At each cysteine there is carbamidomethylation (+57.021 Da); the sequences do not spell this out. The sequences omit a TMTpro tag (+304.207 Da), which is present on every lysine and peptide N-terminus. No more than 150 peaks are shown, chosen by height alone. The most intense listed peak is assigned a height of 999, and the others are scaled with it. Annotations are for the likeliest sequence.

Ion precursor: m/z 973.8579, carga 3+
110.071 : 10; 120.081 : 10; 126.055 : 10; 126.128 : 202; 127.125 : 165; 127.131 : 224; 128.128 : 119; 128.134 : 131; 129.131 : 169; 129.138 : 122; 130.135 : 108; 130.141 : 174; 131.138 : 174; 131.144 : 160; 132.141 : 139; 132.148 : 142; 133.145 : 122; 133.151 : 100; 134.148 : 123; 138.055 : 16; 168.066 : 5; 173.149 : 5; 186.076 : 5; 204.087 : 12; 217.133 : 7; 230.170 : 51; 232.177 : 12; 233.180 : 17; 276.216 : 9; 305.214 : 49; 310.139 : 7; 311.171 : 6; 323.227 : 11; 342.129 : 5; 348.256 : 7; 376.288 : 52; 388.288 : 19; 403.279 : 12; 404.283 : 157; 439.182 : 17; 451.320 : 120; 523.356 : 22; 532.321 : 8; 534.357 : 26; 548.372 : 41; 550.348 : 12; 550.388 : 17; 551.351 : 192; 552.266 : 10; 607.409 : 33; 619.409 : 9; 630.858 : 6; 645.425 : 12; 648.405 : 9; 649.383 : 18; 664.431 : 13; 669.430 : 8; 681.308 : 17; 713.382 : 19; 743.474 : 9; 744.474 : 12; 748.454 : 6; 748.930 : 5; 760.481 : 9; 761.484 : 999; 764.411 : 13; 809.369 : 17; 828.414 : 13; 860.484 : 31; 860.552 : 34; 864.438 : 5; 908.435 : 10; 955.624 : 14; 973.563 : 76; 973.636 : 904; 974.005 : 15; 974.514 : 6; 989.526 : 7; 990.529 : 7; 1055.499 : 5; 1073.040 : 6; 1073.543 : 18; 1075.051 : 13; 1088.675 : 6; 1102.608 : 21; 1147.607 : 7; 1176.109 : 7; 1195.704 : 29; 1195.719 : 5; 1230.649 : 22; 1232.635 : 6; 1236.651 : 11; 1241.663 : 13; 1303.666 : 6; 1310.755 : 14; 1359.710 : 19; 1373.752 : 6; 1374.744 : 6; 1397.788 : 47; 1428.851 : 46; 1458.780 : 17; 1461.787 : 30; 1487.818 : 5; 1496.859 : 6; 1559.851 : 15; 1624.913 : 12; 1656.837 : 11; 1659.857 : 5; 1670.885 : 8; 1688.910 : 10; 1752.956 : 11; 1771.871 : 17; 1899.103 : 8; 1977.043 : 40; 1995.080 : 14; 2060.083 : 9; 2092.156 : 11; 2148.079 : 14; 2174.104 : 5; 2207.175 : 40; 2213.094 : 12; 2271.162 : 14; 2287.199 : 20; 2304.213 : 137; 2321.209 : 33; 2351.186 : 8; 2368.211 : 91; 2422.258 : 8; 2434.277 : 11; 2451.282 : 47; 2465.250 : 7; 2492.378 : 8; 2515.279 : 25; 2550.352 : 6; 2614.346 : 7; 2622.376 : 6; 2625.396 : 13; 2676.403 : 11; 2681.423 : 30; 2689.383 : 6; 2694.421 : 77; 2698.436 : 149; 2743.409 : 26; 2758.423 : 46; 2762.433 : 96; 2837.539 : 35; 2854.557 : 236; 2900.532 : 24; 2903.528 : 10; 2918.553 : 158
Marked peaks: 451.320 (y1) | 713.382 (y3) | 828.414 (y4) | 630.858 (y5++) | 1374.744 (y6) | 1461.787 (y7) | 1688.910 (y9) | 2060.083 (y12) | 404.283 (b1) | 551.351 (b2) | 648.405 (b3) | 860.484 (b5) | 989.526 (b6) | 1102.608 (b7) | 1359.710 (b9) | 1458.780 (b10) | 1659.857 (b12) | 2092.156 (b13) | 2207.175 (b14) | 534.357 (y2-CH4SO) | 649.383 (y3-CH4SO) | 764.411 (y4-CH4SO) | 1310.755 (y6-CH4SO) | 1397.788 (y7-CH4SO) | 1496.859 (y8-CH4SO) | 1624.913 (y9-CH4SO) | 2351.186 (y15-H2O) | 1176.109 (y15-H2O++) | 2304.213 (b15-H2O) | 376.288 (a1) | 523.356 (a2) | 310.139 (internal PPD) | 342.129 (internal PDE) | 439.182 (internal PPDE) | 552.266 (internal PPDEI) | 681.308 (internal PPDEIE) | 120.081 (Imm-F) | 305.214 (whole tag) | 126.128 (reporter) | 127.125 (reporter) | 127.131 (reporter) | 128.128 (reporter) | 128.134 (reporter) | 129.131 (reporter) | 129.138 (reporter) | 130.135 (reporter) | 130.141 (reporter) | 131.138 (reporter) | 131.144 (reporter) | 132.141 (reporter) | 132.148 (reporter) | 133.145 (reporter) | 133.151 (reporter) | 134.148 (reporter) | 990.529 (b6 13C)
Potential peptides:
#1 VFPPDEIEQVSNKDDM[+15.9949]K, 0.99
Calculated monoisotopic mass: 2918.5517 Da
Precursor mass error: +0.1 ppm
Share of listed intensity explained: 47%
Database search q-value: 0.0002
Source protein: Mitochondrial carrier homolog 1 (Mtch1, B0BN30)
Position in protein: 172-188
Organism: Rattus norvegicus
Order taken from the database: P4-D5, D15-M16

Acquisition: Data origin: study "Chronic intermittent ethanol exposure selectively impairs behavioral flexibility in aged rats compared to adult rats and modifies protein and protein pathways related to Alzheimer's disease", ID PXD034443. The sample was taken from Rattus norvegicus. Sample details: material: hippocampus; time: young adult (8 weeks old at start); tmt mix: ethanol gavage and water gavage rats; fraction: 23. The protease used was trypsin. Mass spectrometer: Q Exactive HF.